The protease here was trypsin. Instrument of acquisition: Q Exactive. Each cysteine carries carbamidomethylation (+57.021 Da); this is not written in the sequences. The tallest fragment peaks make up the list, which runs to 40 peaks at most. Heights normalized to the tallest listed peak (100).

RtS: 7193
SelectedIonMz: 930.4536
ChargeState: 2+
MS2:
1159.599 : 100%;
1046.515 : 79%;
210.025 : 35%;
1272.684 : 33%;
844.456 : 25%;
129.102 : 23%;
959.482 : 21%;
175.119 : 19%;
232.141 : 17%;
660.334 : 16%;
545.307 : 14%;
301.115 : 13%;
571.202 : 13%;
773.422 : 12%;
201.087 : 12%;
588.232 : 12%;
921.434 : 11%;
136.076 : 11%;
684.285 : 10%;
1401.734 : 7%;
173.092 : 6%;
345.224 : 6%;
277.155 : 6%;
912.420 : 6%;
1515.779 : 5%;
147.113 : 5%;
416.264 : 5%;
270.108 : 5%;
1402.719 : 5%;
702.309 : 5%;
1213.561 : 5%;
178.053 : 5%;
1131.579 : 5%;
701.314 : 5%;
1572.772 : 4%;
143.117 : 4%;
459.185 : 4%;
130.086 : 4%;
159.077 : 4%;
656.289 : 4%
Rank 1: ASEGNELLSDAIDEAIGR
Posterior probability: 99%
Other possibilities: none found
Formula: C76H126N22O32; Calculated monoisotopic mass: 1858.8908 Da; Share of listed intensity explained: 76%
What each peak is: 1159.599 is y11; 1046.515 is y10; 1272.684 is y12; 844.456 is y8; 959.482 is y9; 175.119 is y1; 232.141 is y2; 660.334 is y6; 545.307 is y5; 301.115 is int. EGN; 571.202 is b6-NH3; 773.422 is y7; 201.087 is int. EA; 588.232 is b6; 684.285 is b7-NH3; 1401.734 is y13; 173.092 is int. EA-CO; 345.224 is y3; 1515.779 is y14; 416.264 is y4; 270.108 is b3-H2O; 701.314 is b7; 459.185 is b5; 159.077 is b2